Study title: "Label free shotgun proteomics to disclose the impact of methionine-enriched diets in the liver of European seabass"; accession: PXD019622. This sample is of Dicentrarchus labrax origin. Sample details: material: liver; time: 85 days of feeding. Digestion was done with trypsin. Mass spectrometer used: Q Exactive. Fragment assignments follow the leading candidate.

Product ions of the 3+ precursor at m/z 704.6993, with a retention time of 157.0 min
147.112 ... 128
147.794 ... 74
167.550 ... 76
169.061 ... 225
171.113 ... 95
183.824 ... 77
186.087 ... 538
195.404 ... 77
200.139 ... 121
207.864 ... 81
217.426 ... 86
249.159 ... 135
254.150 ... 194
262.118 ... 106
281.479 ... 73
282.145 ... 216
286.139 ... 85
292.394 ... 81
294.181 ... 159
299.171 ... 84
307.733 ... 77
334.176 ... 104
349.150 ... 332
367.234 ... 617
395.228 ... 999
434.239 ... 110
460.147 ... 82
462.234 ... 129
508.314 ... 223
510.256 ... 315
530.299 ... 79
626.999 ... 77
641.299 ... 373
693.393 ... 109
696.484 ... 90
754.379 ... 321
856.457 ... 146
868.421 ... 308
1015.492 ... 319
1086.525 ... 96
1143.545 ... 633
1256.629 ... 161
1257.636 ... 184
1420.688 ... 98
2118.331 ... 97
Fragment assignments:
| m/z | ion |
|---|---|
| 395.228 | b4 |
| 1143.545 | y10 |
| 367.234 | a4 |
| 186.087 | GQ internal |
| 641.299 | y5 |
| 349.150 | GQY internal |
| 754.379 | y6 |
| 1015.492 | y8 |
| 510.256 | y4 |
| 868.421 | y7 |
| 169.061 | b2 |
| 508.314 | b5 |
| 282.145 | b3 |
| 254.150 | a3 |
| 1257.636 | y11 iso1 |
| 1256.629 | y11 |
| 294.181 | y2 |
| 856.457 | b8 |
| 462.234 | LGQY internal |
| 147.112 | y1 |
| 693.393 | b7 |
| 262.118 | FN internal |
| 334.176 | YLG internal |
| 1086.525 | y9 |
| 171.113 | GI internal |
| 299.171 | LGQ internal |
First choice: [-17.0265]-QGILLGQYLGAFNLMDTFK
P(correct): 99%
Mods: cyclisation to pyroglutamate on the N-terminus
Error: -0.0 ppm
Intensity explained: 81%
Cleavages seen: 15 of 18
From protein: Epidermal retinal dehydrogenase 2 (LOC127370060, A0A8P4K722)
Neutral mass: 2111.076 Da
Stretches of unproven order: Q1-G2, G6-Q7, D16-T17